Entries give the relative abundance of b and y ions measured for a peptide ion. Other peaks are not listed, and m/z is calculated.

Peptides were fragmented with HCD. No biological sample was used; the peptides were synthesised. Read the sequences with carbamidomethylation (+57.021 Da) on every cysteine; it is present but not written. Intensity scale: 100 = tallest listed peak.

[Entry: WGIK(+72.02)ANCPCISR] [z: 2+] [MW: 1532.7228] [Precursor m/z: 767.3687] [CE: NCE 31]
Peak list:
175.12 | 92 = y1 / 244.11 | 100 = b2 / 262.15 | 56 = y2 / 357.19 | 40 = b3 / 375.24 | 44 = y3 /
489.22 | 11 = y8^2 / 557.31 | 19 = b4 / 580.25 | 6 = b9^2 / 628.35 | 1 = b5 / 636.80 | 3 = b10^2 /
680.31 | 3 = b11^2 / 742.39 | 12 = b6 / 902.42 | 3 = b7 / 906.39 | 33 = y7 / 1272.59 | 3 = b10
END

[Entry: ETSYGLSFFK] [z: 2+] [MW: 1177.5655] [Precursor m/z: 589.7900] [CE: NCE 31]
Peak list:
147.11 | 34 = y1 / 231.10 | 14 = b2 / 294.18 | 38 = y2 / 318.13 | 4 = b3 / 431.23 | 7 = y7^2 /
441.25 | 20 = y3 / 528.28 | 46 = y4 / 641.37 | 20 = y5 / 698.39 | 100 = y6 / 861.45 | 26 = y7 /
948.48 | 37 = y8 / 1049.53 | 3 = y9
END

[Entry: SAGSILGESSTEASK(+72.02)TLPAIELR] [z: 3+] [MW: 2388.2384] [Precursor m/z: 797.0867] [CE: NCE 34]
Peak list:
159.08 | 6 = b2 / 175.12 | 33 = y1 / 216.10 | 6 = b3 / 288.20 | 15 = y2 / 303.13 | 7 = b4 /
349.71 | 17 = y6^2 / 416.21 | 7 = b5 / 417.25 | 5 = y3 / 530.33 | 4 = y4 / 600.35 | 3 = y10^2 /
601.37 | 6 = y5 / 698.42 | 100 = y6 / 811.50 | 17 = y7 / 912.55 | 34 = y8 / 1112.67 | 7 = y9 /
1119.52 | 5 = b12 / 1190.55 | 7 = b13 / 1199.70 | 10 = y10 / 1270.74 | 5 = y11 / 1277.59 | 5 = b14
END

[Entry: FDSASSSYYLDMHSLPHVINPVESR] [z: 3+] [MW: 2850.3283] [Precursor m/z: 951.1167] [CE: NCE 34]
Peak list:
175.12 | 14 = y1 / 262.15 | 20 = y2 / 263.10 | 31 = b2 / 350.13 | 22 = b3 / 391.19 | 3 = y3 /
421.17 | 2 = b4 / 490.26 | 2 = y4 / 525.79 | 3 = y9^2 / 574.31 | 7 = y10^2 / 587.31 | 18 = y5 /
674.37 | 3 = y12^2 / 701.36 | 19 = y6 / 742.90 | 9 = y13^2 / 808.42 | 8 = y14^2 / 814.44 | 28 = y7 /
865.94 | 4 = y15^2 / 913.51 | 18 = y8 / 922.48 | 8 = y16^2 / 1004.01 | 9 = y17^2 / 1050.57 | 8 = y9 /
1085.54 | 6 = y18^2 / 1129.06 | 9 = y19^2 / 1147.62 | 100 = y10 / 1172.57 | 7 = y20^2 / 1216.09 | 7 = y21^2 /
1260.71 | 14 = y11 / 1347.74 | 24 = y12 / 1352.64 | 2 = y24^2 / 1484.80 | 8 = y13 / 1615.84 | 2 = y14 /
1730.86 | 4 = y15
END

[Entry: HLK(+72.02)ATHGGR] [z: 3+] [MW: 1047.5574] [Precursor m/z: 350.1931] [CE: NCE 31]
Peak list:
175.12 | 78 = y1 / 213.61 | 70 = y4^2 / 226.14 | 21 = b3^2 / 232.14 | 6 = y2 / 251.15 | 46 = b2 /
264.14 | 31 = y5^2 / 289.16 | 100 = y3 / 299.66 | 17 = y6^2 / 399.71 | 92 = y7^2 / 426.22 | 40 = y4 /
451.27 | 27 = b3 / 456.26 | 84 = y8^2 / 522.30 | 36 = b4 / 527.27 | 37 = y5 / 598.31 | 84 = y6 /
623.35 | 10 = b5
END

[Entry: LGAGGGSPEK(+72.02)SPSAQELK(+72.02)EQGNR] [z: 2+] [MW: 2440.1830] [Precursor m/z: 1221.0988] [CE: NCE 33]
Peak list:
175.12 | 28 = y1 / 346.18 | 27 = y3 / 474.24 | 43 = y4 / 603.28 | 34 = y5 / 803.40 | 33 = y6 /
916.48 | 22 = y7 / 1045.53 | 29 = y8 / 1173.59 | 24 = y9 / 1244.62 | 23 = y10 / 1428.71 | 100 = y12 /
1515.74 | 42 = y13
END

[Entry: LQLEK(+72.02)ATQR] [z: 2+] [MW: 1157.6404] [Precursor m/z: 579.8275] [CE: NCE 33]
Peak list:
175.12 | 22 = y1 / 242.15 | 39 = b2 / 303.18 | 4 = y2 / 355.23 | 4 = b3 / 404.23 | 9 = y3 /
459.26 | 3 = y7^2 / 475.26 | 20 = y4 / 675.38 | 25 = y5 / 804.42 | 36 = y6 / 917.51 | 100 = y7 /
1045.56 | 5 = y8
END

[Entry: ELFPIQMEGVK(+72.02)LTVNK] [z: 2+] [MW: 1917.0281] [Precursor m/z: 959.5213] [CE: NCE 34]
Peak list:
147.11 | 44 = y1 / 243.13 | 100 = b2 / 261.16 | 72 = y2 / 360.22 | 30 = y3 / 461.27 | 52 = y4 /
487.26 | 8 = b4 / 574.36 | 19 = y5 / 600.34 | 9 = b5 / 728.40 | 10 = b6 / 774.47 | 28 = y6 /
930.56 | 23 = y8 / 1059.60 | 18 = y9 / 1190.64 | 12 = y10
END

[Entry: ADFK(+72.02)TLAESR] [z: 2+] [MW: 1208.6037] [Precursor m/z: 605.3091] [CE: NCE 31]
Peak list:
175.12 | 19 = y1 / 187.07 | 11 = b2 / 262.15 | 31 = y2 / 334.14 | 7 = b3 / 391.19 | 15 = y3 /
438.74 | 5 = y7^2 / 462.23 | 31 = y4 / 512.28 | 8 = y8^2 / 518.25 | 1 = b9^2 / 534.26 | 4 = b4 /
575.31 | 36 = y5 / 635.30 | 3 = b5 / 676.36 | 100 = y6 / 876.48 | 28 = y7 / 948.47 | 1 = b8 /
1023.55 | 13 = y8 / 1035.50 | 1 = b9 / 1138.57 | 1 = y9
END

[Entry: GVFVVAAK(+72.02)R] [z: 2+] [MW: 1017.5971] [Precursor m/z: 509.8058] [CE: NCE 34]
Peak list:
157.10 | 8 = b2 / 175.12 | 14 = y1 / 259.16 | 1 = y4^2 / 304.17 | 34 = b3 / 308.69 | 2 = y5^2 /
375.24 | 9 = y2 / 403.23 | 8 = b4 / 446.27 | 19 = y3 / 502.30 | 1 = b5 / 517.31 | 57 = y4 /
573.34 | 1 = b6 / 616.38 | 100 = y5 / 715.45 | 35 = y6 / 862.51 | 22 = y7
END